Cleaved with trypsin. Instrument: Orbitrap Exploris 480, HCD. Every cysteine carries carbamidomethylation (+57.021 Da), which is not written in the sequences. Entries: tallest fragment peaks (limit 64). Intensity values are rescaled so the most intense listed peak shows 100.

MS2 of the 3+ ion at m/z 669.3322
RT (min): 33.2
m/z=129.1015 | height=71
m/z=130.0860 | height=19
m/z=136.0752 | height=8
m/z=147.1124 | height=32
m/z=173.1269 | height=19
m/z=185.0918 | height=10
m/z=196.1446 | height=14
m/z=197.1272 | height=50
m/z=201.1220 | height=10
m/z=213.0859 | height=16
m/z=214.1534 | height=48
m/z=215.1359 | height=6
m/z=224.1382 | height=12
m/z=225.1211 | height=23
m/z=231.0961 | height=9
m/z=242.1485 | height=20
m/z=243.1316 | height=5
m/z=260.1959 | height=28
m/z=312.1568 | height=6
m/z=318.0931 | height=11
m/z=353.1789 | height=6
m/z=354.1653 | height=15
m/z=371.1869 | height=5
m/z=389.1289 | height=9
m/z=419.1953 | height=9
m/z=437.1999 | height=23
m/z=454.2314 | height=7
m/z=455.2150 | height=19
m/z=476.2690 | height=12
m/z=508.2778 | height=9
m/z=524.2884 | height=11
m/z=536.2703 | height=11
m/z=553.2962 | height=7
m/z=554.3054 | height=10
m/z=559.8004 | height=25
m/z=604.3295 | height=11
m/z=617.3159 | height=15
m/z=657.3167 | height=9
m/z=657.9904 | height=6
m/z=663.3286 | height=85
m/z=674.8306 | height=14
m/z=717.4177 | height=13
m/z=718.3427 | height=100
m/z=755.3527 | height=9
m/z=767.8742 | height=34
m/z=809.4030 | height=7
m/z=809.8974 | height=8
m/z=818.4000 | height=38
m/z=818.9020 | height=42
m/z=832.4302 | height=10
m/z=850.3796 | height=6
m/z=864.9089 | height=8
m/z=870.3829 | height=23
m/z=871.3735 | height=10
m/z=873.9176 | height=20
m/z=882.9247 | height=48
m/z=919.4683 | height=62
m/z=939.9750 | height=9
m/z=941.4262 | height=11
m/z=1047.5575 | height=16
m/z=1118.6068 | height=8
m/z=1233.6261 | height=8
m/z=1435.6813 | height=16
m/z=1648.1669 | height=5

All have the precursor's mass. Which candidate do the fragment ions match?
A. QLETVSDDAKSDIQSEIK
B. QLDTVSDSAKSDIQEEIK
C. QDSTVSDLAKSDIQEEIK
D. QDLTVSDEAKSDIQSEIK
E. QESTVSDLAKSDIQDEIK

QLETVSDDAKSDIQSEIK (A). In terms of matched b and y ions, the counts are 22 for A, 5 for B, 3 for C, 12 for D and 3 for E.

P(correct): 0.90
Explained peaks:
129.1015  y(1)-H2O
130.0860  y(1)-NH3
147.1124  y(1)
173.1269  internal-TV-CO
201.1220  internal-TV
213.0859  internal-ET-H2O
214.1534  a(2)
215.1359  internal-LE-CO
224.1382  b(2)-H2O
225.1211  b(2)-NH3
231.0961  internal-ET
242.1485  b(2)
243.1316  internal-LE
260.1959  y(2)
318.0931  internal-SDD
353.1789  b(3)-H2O
354.1653  b(3)-NH3
371.1869  b(3)
389.1289  internal-SDDA
454.2314  b(4)-H2O
455.2150  b(4)-NH3
476.2690  y(4)
524.2884  y(9)++
553.2962  b(5)-H2O
559.8004  y(10)++
604.3295  y(5)
617.3159  y(11)++
663.3286  p-H2O+++
674.8306  y(12)++
717.4177  y(6)
718.3427  y(13)++
755.3527  b(7)-H2O
767.8742  y(14)++
809.4030  y(15)-H2O++
809.8974  y(15)-NH3++
818.4000  y(15)++
818.9020  y(15)++ isotope
832.4302  y(7)
864.9089  b(16)-H2O++
870.3829  b(8)-H2O
871.3735  b(8)-NH3
873.9176  b(16)++
882.9247  y(16)++
919.4683  y(8)
941.4262  b(9)-H2O
1047.5575  y(9)
1118.6068  y(10)
1233.6261  y(11)
1435.6813  y(13)